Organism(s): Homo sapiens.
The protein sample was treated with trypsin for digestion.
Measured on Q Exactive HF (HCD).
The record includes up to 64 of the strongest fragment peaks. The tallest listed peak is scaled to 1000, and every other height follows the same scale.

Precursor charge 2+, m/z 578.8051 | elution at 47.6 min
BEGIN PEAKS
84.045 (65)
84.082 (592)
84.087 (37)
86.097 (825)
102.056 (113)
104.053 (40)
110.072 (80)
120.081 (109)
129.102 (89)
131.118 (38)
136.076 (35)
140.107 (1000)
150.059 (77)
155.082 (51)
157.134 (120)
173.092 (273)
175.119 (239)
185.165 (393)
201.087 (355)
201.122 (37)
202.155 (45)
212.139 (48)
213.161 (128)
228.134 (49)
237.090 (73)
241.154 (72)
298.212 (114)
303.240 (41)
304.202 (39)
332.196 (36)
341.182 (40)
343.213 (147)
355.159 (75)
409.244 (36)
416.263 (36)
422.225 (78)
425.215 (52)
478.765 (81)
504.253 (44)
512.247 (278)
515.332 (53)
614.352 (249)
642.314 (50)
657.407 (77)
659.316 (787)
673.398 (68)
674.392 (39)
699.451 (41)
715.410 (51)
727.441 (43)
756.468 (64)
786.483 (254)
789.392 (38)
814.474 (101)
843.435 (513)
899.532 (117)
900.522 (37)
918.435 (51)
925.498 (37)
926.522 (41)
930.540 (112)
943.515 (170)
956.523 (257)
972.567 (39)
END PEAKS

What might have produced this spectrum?
AEIK(prop)FSSYR (good)

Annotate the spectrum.
175.119 = y1 | 425.215 = y3 | 512.247 = y4 | 659.316 = y5 | 843.435 = y6 | 422.225 = y6++ | 956.523 = y7 | 478.765 = y7++ | 201.087 = b2 | 173.092 = a2 | 298.212 = int. IK(prop) | 304.202 = int. K(prop)F-CO | 332.196 = int. K(prop)F | 84.045 = Imm-E-H2O | 86.097 = Imm-L/I | 102.056 = Imm-E | 120.081 = Imm-F | 136.076 = Imm-Y

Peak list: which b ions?
b2.

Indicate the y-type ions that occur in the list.
y1, y3, y4, y5, y6 and y7.

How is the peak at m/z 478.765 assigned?
It is y7++ at m/z 478.765: the last 7 residues (IKFSSYR), charge 2+.